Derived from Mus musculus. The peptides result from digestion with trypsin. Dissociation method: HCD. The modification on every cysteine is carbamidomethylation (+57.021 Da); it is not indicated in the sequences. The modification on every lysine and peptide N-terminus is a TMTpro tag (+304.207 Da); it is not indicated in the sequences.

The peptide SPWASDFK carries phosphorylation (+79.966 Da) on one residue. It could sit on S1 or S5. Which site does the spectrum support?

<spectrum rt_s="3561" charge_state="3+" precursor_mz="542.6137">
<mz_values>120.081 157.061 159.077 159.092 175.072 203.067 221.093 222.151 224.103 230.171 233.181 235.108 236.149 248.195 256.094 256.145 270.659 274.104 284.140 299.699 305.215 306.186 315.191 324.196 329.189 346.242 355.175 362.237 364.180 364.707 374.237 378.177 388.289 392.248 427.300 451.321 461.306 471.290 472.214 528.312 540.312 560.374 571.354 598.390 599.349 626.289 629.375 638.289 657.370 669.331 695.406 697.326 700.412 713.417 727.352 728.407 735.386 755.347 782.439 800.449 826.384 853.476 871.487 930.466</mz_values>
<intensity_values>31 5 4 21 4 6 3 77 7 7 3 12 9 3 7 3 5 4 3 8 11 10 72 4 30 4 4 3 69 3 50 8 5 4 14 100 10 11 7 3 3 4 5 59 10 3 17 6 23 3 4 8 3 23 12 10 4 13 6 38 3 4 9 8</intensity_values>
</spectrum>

The modification lies on S1, hence S[+79.9663]PWASDFK. For b3 at 755.347, y4 at 800.449 and y5 at 871.487, S1 gives a match and placement on S5 gives none.

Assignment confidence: confident
Ion assignments:
120.081  imm(F)
159.077  int AS
159.092  imm(W)
175.072  int SD-28
203.067  int SD
256.094  int ASD-18
256.145  int PW-28
274.104  int ASD
284.140  int PW
299.699  y2^2+
305.215  intact tag
355.175  int PWA
451.321  y1
471.290  b2-98
472.214  b1
598.390  y2
657.370  b3-98
695.406  y3-18
713.417  y3
727.352  a3
728.407  b4-98
755.347  b3
782.439  y4-18
800.449  y4
826.384  b4
853.476  y5-18
871.487  y5
930.466  b6-98